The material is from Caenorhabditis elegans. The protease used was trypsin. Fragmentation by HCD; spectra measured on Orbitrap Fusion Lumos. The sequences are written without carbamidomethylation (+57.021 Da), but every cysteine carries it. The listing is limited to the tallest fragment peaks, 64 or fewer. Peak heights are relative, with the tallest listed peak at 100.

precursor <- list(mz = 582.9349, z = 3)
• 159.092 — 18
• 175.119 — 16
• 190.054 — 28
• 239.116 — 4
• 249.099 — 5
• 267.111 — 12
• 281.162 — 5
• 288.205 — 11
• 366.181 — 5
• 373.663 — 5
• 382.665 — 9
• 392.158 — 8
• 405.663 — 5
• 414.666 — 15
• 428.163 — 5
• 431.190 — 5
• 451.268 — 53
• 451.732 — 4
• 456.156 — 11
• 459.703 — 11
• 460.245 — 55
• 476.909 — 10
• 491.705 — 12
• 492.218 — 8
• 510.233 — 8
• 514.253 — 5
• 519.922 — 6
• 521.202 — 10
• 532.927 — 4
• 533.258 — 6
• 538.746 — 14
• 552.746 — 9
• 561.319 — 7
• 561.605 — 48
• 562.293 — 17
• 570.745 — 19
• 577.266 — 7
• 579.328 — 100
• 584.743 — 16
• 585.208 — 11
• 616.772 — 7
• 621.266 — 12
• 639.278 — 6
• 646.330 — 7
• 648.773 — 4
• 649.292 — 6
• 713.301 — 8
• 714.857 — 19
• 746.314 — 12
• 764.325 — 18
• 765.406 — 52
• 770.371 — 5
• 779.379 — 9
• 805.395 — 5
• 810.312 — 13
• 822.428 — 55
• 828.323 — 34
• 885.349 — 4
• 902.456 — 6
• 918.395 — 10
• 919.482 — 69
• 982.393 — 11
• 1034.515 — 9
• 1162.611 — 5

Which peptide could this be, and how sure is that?
[Acetyl]-M[Oxidation]EHEKDPGWQYLR [secure, 99%]

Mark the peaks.
Imm-W 159.092
y1 175.119
b1 190.054
internal EH-CO 239.116
internal EH-H2O 249.099
internal EH 267.111
y2 288.205
b3-CH4SO 392.158
b6-H2O++ 405.663
b6++ 414.666
a3 428.163
y3 451.268
y7-NH3++ 451.732
b3 456.156
y7++ 460.245
y11+++ 476.909
b8++ 491.705
internal HEKD 510.233
y12+++ 519.922
b4-CH4SO 521.202
y4-H2O 561.319
p-CH4SO+++ 561.605
y4-NH3 562.293
p-NH3+++ 577.266
y4 579.328
b9++ 584.743
b4 585.208
y10++ 646.330
b10++ 648.773
b5 713.301
y11++ 714.857
b6-CH4SO 764.325
y5 765.406
y12-H2O++ 770.371
y12++ 779.379
y6-NH3 805.395
b6-H2O 810.312
y6 822.428
b6 828.323
y7-NH3 902.456
b8-CH4SO 918.395
y7 919.482
b8 982.393
y8 1034.515
y9 1162.611